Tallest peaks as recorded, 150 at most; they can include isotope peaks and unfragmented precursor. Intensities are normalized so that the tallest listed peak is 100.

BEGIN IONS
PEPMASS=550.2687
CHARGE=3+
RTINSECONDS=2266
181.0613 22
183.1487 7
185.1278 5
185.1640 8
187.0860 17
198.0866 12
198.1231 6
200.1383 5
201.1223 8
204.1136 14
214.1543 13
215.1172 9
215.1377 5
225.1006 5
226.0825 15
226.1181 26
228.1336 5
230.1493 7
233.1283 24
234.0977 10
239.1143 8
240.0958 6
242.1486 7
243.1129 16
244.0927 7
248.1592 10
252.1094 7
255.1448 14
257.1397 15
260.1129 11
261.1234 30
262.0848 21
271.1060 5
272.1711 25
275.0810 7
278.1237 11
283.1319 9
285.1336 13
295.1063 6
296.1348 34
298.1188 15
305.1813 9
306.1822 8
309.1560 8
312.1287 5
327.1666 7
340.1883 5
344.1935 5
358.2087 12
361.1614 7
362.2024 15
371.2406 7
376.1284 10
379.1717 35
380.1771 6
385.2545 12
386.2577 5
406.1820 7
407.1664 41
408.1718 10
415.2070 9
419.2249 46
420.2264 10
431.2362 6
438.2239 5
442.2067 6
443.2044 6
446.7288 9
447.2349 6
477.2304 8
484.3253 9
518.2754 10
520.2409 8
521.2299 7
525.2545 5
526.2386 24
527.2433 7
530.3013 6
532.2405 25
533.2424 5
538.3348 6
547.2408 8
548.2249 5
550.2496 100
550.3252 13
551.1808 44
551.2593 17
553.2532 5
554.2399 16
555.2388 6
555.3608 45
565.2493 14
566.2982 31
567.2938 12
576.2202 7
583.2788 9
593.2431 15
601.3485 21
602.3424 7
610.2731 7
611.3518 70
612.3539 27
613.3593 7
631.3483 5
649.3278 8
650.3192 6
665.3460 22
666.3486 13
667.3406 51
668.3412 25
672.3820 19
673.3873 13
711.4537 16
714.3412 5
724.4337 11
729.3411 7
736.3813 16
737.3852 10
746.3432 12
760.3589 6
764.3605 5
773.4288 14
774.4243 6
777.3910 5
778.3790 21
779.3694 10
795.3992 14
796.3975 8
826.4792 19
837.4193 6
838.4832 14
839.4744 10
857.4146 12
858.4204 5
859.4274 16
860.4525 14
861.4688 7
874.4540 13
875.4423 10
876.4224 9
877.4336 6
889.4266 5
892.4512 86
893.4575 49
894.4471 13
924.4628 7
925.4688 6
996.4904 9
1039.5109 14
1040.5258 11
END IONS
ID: WQGTHFPQTFGGGTK (0.99)
Modified residues: none | Elemental formula: C76H105N21O21 | Theoretical neutral mass: 1647.7794 Da | Bonds covered: 9 of 14 | Observed mass: 1647.784 Da | Peptide ends: one end was not made by the enzyme | Order not shown by the fragments: W1-H5, T14-K15
Ion assignments:
892.4512 → y9
667.3406 → y7
893.4575 → y9 13C
419.2249 → y5
379.1717 → b6 2+
296.1348 → int(GTH)
566.2982 → y6
668.3412 → y7 13C
778.3790 → y8-NH3
362.2024 → y4
298.1188 → b2-NH3
593.2431 → b5-NH3
1039.5109 → y10
795.3992 → y8
278.1237 → int(GTH-H2O)
248.1592 → y2
420.2264 → y5 13C
305.1813 → y3
446.7288 → y9 2+
649.3278 → y7-H2O
309.1560 → int(PQT-H2O)
796.3975 → y8 13C
327.1666 → int(PQT)
610.2731 → b5
230.1493 → y2-H2O
447.2349 → y9 2+ 13C
443.2044 → int(GTHF)
650.3192 → y7-NH3
777.3910 → y8-H2O
344.1935 → y4-H2O

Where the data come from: The proteins were cleaved with trypsin. Fragmentation by HCD; spectra measured on Q Exactive.